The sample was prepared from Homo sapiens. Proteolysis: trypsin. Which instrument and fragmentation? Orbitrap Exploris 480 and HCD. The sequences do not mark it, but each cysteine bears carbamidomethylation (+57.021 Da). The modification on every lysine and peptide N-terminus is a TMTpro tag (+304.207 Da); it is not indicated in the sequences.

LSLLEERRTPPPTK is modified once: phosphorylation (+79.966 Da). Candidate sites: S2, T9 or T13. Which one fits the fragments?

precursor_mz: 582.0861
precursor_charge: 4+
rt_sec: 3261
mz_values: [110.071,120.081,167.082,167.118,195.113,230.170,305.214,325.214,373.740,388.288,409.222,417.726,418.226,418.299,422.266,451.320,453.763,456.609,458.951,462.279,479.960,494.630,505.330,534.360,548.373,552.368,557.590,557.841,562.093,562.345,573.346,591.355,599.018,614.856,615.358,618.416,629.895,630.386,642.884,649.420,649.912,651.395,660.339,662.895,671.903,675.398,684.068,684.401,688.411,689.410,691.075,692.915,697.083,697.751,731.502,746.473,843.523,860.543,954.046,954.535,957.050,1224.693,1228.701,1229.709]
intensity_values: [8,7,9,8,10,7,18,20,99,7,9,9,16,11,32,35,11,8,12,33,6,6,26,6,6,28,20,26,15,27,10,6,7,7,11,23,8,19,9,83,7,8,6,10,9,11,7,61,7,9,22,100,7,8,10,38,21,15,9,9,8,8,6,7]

The assignment to T9 agrees with y4^2 at 373.740, y3 at 649.420 and y4 at 746.473, while the assignment to T13 does not. b2 at 505.330, b3 at 618.416 and b5 at 860.543: consistent with T9, not with S2. Modification site T9, peptide LSLLEERRT(+79.97)PPPTK.

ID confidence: firm, 99%
Peak annotations: internal PP-CO = 167.118 | internal PP = 195.113 | cleaved tag = 305.214 | y3^2 = 325.214 | y4^2 = 373.740 | b1 = 418.299 | y5^2 = 422.266 | y1 = 451.320 | b2 = 505.330 | y2-H2O = 534.360 | y2 = 552.368 | precursor-H3PO4^4 = 557.590 | precursor-H3PO4^4 13C = 557.841 | b7^2 = 573.346 | b3 = 618.416 | b8-NH3^2 = 642.884 | y3 = 649.420 | b8^2 = 651.395 | y9-H3PO4^2 = 684.401 | b9-H3PO4^2 = 692.915 | b4 = 731.502 | y4 = 746.473 | y5 = 843.523 | b5 = 860.543